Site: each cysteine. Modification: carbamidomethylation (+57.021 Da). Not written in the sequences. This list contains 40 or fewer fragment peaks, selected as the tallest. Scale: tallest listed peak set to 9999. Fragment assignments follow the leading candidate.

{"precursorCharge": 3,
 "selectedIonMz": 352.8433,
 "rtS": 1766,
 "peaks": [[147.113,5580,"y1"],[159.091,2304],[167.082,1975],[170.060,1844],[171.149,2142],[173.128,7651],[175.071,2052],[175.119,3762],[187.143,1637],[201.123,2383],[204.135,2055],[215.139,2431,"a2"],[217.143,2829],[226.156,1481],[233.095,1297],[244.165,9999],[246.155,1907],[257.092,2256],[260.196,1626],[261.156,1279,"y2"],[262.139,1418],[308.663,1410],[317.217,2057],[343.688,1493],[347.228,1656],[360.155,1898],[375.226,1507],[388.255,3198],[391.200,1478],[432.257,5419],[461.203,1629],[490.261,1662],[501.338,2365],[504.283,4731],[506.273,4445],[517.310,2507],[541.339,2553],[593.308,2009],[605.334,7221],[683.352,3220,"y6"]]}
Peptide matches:
  LEMDGHLNK: 90%
Monoisotopic mass: 1055.5070 Da
Share of listed intensity explained: 11%
Backbone bonds with an ion: 3 of 8
Protein: 45 kDa calcium-binding protein (SDF4, Q3ZBZ1)
Location: 60-68
Species: Bos taurus
Neutral mass: 1055.508 Da

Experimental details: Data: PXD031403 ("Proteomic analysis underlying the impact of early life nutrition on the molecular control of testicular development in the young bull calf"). The sample is from Bos taurus. Sample details: material: testes parenchyma. The peptides come from proteins digested with trypsin. The peptide ions were fragmented by HCD; the mass spectrometer was Q Exactive.